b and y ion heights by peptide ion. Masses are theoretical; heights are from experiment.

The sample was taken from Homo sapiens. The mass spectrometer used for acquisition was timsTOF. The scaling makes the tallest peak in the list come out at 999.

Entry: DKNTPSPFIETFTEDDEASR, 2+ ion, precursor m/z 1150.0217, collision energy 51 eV
459.220 999 b4
462.231 963 y4
577.258 265 y5
922.375 806 y8
1000.510 650 b9
1299.534 806 y11
1377.668 530 b12
1412.618 253 y12

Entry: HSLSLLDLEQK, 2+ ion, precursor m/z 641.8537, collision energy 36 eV
338.182 540 b3
404.214 270 y3
425.214 952 b4
517.298 388 y4
632.325 564 y5
651.382 999 b6
766.409 811 b7
858.493 376 y7
879.493 599 b8
945.525 694 y8
1058.609 599 y9
1136.595 976 b10
1145.641 270 y10

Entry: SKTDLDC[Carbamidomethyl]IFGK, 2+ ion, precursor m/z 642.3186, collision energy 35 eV
351.203 801 y3
432.209 777 b4
464.287 765 y4
660.320 284 b6
739.344 579 y6
820.351 999 b7
852.428 592 y7
967.455 506 y8
1068.503 752 y9
1080.503 259 b9

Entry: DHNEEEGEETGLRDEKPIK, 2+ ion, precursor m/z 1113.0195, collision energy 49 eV
357.250 518 y3
485.345 999 y4
496.179 934 b4
614.387 287 y5
625.221 629 b5
729.414 592 y6

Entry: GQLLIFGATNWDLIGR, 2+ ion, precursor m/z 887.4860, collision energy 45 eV
232.140 424 y2
299.171 999 b3
345.224 464 y3
412.255 611 b4
458.309 531 y4
525.340 312 b5
573.336 580 y5
672.408 58 b6
729.429 263 b7
759.415 361 y6
800.466 232 b8
873.458 281 y7
901.514 285 b9
974.505 178 y8
1045.542 446 y9
1102.564 799 y10
1249.632 388 y11
1362.716 326 y12

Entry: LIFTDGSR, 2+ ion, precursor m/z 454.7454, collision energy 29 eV
319.172 313 y3
434.199 176 y4
535.247 640 y5
682.315 999 y6
795.400 222 y7

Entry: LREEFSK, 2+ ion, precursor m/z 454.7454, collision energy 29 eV
234.145 593 y2
270.192 143 b2
399.235 472 b3
510.256 236 y4
528.278 999 b4
639.298 230 y5
675.346 758 b5
762.378 368 b6
795.400 285 y6

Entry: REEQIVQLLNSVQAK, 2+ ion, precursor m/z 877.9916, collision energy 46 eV
346.208 562 y3
415.194 640 b3
445.277 504 y4
532.309 854 y5
646.352 437 y6
656.336 592 b5
755.405 485 b6
759.436 776 y7
872.520 349 y8
883.463 999 b7
996.547 475 b8
1000.579 97 y9
1109.631 747 b9
1223.674 330 b10
1340.790 87 y12
1409.775 359 b12

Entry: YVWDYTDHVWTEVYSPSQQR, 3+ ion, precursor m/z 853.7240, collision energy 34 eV
351.680 423 y6^2+
449.218 347 b3
482.746 441 y8^2+
564.245 311 b4
615.321 540 y5
683.299 217 b10^2+
702.353 999 y6
727.309 629 b5
798.344 458 b12^2+
847.878 441 b13^2+
865.416 235 y7
866.408 317 y14^2+
916.932 623 y15^2+
929.410 341 b14^2+
964.485 212 y8
1055.977 306 y17^2+
1093.527 300 y9
1149.016 458 y18^2+
1179.510 276 b9
1194.575 182 y10
1595.680 464 b12